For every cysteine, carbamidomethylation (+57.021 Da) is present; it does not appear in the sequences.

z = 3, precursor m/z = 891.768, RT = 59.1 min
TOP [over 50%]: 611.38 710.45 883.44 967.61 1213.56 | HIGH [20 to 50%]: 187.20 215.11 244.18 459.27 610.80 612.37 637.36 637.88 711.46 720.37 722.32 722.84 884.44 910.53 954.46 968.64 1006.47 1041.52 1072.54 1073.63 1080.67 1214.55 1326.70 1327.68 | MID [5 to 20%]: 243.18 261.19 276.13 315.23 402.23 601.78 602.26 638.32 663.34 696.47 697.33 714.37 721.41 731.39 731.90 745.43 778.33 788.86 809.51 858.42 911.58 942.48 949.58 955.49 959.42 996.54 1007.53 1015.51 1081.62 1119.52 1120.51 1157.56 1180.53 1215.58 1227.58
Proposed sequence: TILDEAAMNLFQLGDSAYGGFGSAPK (99%)
Modified residues: none
Cleavages seen: 15 of 25
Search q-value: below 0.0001
Taxon: Nitrosopumilus maritimus
Precursor neutral mass: 2672.282 Da
Residues whose order the peaks leave open: T1-I2, L3-A7, M8-N9, F11-Q12, G14-D15, G20-F21, P25-K26
Explained peaks: y2 (244.18) | y3 (315.23) | y4 (402.23) | y5 (459.27) | y7 (663.34) | y8 (720.37) | y9 (883.44) | y10 (954.46) | y11 (1041.52) | y13 (1213.56) | y14 (1326.70) | y17^2 (858.42) | b2 (215.11) | b7 (714.37) | b9 (959.42) | b10 (1072.54) | b19^2 (1006.47) | b23^2 (1180.53) | b9-NH3 (942.48) | a2 (187.20) | y8 isotope (721.41) | y9 isotope (884.44) | y10 isotope (955.49) | b10 isotope (1073.63) | y13 isotope (1214.55) | y14 isotope (1327.68)

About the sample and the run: Organism(s): Nitrosopumilus maritimus SCM1. Sample details: strain: SCM1; material: whole cells; medium: trace metal clean medium with 1 mM ammonia. The protease here was trypsin. Tandem mass spectra were obtained on Orbitrap Fusion. Fragments were measured at unit resolution, so match them within 0.5 m/z.